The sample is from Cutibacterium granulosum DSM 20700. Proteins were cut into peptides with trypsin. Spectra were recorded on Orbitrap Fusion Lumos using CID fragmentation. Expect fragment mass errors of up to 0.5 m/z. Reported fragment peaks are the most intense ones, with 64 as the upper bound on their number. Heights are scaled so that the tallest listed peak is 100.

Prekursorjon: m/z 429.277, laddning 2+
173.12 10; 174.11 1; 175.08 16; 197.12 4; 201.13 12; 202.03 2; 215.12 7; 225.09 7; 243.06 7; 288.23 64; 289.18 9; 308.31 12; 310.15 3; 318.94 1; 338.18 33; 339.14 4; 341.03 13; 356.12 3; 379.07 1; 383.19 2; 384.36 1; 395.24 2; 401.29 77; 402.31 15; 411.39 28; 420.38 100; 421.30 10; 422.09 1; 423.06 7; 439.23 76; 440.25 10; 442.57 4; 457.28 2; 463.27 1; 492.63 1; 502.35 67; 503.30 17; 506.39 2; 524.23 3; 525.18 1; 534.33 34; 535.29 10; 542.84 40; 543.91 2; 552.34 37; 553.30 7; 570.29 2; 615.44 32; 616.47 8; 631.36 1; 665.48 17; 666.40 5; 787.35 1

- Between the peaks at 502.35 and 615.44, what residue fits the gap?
  The interval measures 113.09 and matches leucine or isoleucine (L/I), residue mass 113.08.

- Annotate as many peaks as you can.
  y1 175.08 | y2 288.23 | y3 401.29 | y4 502.35 | y5 615.44 | y5++ 308.31 | b2 243.06 | b4 457.28 | y3-H2O 383.19 | b2-H2O 225.09 | b3-H2O 338.18 | b4-H2O 439.23 | b5-H2O 552.34 | b6-H2O 665.48 | a2 215.12 | precursor-H2O++ 420.38 | y3 13C 402.31 | b4-H2O 13C 440.25 | y4 13C 503.30 | b5-H2O 13C 553.30 | y5 13C 616.47 | b6-H2O 13C 666.40

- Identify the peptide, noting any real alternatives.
  EILTILR [99%]

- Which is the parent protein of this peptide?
  Alpha-ketoglutarate decarboxylase (kgd, U1F1W3), residues 475 to 481.

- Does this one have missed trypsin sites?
  None.

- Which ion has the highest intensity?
  The ion observed at m/z 420.38 is precursor-H2O++. It represents the whole peptide after loss of water.

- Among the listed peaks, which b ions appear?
  b2 and b4.